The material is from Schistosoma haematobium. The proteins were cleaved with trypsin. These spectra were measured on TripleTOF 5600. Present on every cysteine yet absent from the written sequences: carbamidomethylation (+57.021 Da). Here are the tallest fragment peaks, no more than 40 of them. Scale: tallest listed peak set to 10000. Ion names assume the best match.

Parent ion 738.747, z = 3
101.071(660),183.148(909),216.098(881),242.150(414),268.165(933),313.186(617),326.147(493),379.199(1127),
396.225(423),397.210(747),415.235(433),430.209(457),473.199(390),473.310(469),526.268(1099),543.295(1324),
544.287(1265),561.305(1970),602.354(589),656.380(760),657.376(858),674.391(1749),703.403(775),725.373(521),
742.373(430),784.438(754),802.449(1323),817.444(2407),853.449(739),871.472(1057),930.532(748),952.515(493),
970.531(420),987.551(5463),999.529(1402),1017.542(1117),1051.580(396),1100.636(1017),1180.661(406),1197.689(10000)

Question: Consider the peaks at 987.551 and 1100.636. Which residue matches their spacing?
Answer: Between the peaks lies a gap of 113.085, matching leucine or isoleucine (L/I), for which the residue mass is 113.084.

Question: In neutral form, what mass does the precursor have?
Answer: Result 2213.219 Da; calc: (m/z − 1.00728) × 3.

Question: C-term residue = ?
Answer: K, that is, lysine.

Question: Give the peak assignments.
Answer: 473.310 is y4; 602.354 is y5; 703.403 is y6; 817.444 is y7; 930.532 is y8; 987.551 is y9; 1100.636 is y10; 1197.689 is y11; 313.186 is b3; 561.305 is b5; 674.391 is b6; 802.449 is b7; 1017.542 is b9; 970.531 is y9-NH3; 1180.661 is y11-NH3; 396.225 is b4-H2O; 397.210 is b4-NH3; 543.295 is b5-H2O; 656.380 is b6-H2O; 784.438 is b7-H2O; 871.472 is b8-H2O; 999.529 is b9-H2O; 101.071 is a1; 216.098 is internal QS; 242.150 is internal IQ; 268.165 is internal PIG; 473.199 is internal NTEQ

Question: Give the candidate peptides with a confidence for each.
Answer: QALTFIQSQPIGINTEQVVK
Assignment confidence: 0.99